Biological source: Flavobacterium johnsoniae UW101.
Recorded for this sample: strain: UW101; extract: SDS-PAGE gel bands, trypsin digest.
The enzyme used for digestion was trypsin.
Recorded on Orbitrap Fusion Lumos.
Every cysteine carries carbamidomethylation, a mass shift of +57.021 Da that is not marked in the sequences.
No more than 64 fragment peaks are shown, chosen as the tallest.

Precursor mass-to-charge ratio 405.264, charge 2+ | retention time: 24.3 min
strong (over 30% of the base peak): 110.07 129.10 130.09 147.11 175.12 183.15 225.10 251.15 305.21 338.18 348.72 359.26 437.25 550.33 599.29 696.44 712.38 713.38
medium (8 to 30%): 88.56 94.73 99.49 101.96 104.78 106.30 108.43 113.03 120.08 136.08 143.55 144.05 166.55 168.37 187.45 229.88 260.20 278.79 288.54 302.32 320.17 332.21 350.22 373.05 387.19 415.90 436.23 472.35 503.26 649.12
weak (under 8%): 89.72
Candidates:
1. ISHIVLK (prob. 99%)
Calculated mass: 808.5171 Da | Intensity explained: 49% | Backbone bonds with an ion: 6 of 6 | Protein match: Sodium:dicarboxylate symporter (Fjoh_4575, A5FB37) | Location: 194-200 | Order not fixed by the main ion series: none
Assignments: 338.18 -> b3, 147.11 -> y1, 129.10 -> y1-18, 130.09 -> y1-17, 110.07 -> immonium H, 437.25 -> int(SHIV), 348.72 -> y6(2+), 305.21 -> y5(2+), 550.33 -> b5, 359.26 -> y3, 696.44 -> y6, 472.35 -> y4, 260.20 -> y2, 350.22 -> int(HIV), 320.17 -> b3-18